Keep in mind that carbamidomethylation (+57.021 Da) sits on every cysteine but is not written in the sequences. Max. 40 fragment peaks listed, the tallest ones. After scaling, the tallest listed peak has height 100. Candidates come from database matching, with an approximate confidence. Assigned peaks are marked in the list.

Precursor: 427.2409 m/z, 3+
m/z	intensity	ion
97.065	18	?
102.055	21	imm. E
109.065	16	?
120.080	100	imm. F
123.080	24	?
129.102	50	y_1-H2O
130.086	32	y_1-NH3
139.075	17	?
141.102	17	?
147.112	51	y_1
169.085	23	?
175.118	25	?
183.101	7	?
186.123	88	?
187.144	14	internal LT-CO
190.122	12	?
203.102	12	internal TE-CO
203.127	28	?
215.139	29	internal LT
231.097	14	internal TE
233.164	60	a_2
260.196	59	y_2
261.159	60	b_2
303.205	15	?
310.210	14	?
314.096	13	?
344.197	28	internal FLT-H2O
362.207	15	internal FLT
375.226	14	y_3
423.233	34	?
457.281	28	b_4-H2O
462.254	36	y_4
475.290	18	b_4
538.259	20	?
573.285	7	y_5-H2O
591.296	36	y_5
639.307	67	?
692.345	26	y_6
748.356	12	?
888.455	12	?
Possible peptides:
1) IFLTLTESDLK - good, 90%
Chemical formula: C59H98N12O19 | Theoretical neutral mass: 1278.7071 Da | Precursor error: -4.9 ppm | Share of listed intensity explained: 61% | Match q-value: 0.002 | From protein: Ankyrin repeat and SAM domain-containing protein 3 (Anks3, Q9CZK6) | Taxon: Mus musculus | Measured neutral mass: 1278.701 Da

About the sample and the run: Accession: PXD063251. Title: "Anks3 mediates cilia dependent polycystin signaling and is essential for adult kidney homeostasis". Material from Mus musculus was analysed. Peptides were produced with trypsin as the protease. Instrument: Q Exactive Plus.